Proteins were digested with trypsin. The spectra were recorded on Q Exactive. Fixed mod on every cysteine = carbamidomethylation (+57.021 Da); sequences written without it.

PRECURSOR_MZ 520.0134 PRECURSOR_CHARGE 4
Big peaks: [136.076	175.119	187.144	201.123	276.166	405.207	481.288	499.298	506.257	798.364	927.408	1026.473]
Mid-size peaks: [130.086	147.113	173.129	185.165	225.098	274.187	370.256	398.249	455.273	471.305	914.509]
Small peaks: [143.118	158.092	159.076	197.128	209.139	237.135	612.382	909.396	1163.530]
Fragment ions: 175.12 -> y1 +R; 276.17 -> y2 +T; 405.21 -> y3 +E; 506.26 -> y4 +T; 798.36 -> y6 +YE; 927.41 -> y7 +E; 1026.47 -> y8 +V; 1163.53 -> y9 +H; 398.25 -> b4; 499.30 -> b5 +T; 612.38 -> b6 +I; 914.51 -> b9 +NTS; 158.09 -> y1-NH3; 909.40 -> y7-H2O; 481.29 -> b5-H2O; 370.26 -> a4; 471.31 -> a5; 209.14 -> internal HV-CO; 225.10 -> internal SH; 237.14 -> internal HV; 136.08 -> Imm-Y
Rank 1: ARGITINTSHVEYETETR
Conf.: confident, 99%
Lower-ranked matches: none
Modified residues: none; Molecular formula: C87H141N27O32; Theoretical neutral mass: 2076.0236 Da; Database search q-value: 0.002; Measured neutral mass: 2076.024 Da; Residues the ladder does not order: A1-I4, N7-S9, Y13-E14